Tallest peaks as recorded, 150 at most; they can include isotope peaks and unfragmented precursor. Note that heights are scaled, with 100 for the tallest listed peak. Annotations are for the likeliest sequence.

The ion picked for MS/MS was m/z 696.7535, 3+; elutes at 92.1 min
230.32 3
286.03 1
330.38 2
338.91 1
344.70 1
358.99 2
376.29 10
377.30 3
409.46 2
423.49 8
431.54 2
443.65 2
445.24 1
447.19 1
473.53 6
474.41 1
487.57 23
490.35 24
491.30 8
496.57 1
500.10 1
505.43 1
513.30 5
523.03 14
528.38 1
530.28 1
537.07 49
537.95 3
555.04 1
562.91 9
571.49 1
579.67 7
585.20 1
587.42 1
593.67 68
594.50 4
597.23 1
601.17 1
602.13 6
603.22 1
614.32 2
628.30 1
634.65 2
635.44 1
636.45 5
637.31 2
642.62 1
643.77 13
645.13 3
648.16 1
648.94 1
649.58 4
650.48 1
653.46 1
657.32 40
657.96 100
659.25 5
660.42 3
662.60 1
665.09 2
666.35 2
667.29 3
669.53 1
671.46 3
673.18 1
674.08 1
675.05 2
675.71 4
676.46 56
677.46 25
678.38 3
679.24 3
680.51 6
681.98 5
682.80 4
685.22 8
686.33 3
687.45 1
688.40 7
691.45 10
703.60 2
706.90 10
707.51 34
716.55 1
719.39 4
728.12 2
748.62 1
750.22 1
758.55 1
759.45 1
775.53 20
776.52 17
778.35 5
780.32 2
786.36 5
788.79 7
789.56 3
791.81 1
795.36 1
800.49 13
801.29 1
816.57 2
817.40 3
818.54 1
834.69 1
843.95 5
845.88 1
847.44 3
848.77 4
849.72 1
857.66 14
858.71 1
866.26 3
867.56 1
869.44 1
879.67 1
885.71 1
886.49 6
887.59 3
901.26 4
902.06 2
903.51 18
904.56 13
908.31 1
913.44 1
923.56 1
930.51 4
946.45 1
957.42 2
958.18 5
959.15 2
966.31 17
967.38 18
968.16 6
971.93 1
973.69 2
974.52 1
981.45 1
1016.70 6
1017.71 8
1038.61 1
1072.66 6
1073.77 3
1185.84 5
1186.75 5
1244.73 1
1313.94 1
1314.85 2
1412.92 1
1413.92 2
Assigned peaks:
376.29 → y_1 +K[TMT6plex]
490.35 → y_2 +N
676.46 → y_3 +W
775.53 → y_4 +V
903.51 → y_5 +Q
1016.70 → y_6 +I
973.69 → b_4
487.57 → b_4²⁺
1072.66 → b_5 +V
537.07 → b_5²⁺
1185.84 → b_6 +I
593.67 → b_6²⁺
657.32 → b_7²⁺ +Q
706.90 → b_8²⁺ +V
886.49 → y_5-NH3
377.30 → y_1 iso1
491.30 → y_2 iso1
677.46 → y_3 iso1
887.59 → y_5-NH3 iso1
904.56 → y_5 iso1
974.52 → b_4 iso1
1073.77 → b_5 iso1
Peptide candidates:
- [TMT6plex]-K[TMT6plex]EEQVIQVWNK[TMT6plex], probability 99%
Modified residues: a TMT 6/10/11-plex tag on the N-terminus, a TMT 6/10/11-plex tag on K1 and a TMT 6/10/11-plex tag on K11; Elemental formula: C87[13C]12H161N20[15N]3O25; Share of listed intensity explained: 42%; Bond coverage: 7 of 10; Source protein: Protein PRRC2C (PRRC2C, Q9Y520); Measured neutral mass: 2087.239 Da

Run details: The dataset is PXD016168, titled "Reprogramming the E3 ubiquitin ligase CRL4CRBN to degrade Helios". Source organism: Homo sapiens. Recorded for this sample: run type: fraction series; strain: Jurkat; material: cells; health: T-cell acute lymphoblastic leukemia cell line; time: 4 hours; tmt channels: vehicle (DMSO) x3, ALV1 1 µM, ALV2 1 µM; fraction: 11. The protease here was trypsin. Fragmentation: CID; instrument: Orbitrap Fusion Lumos. Fragments were measured at unit resolution, so match them within 0.5 m/z.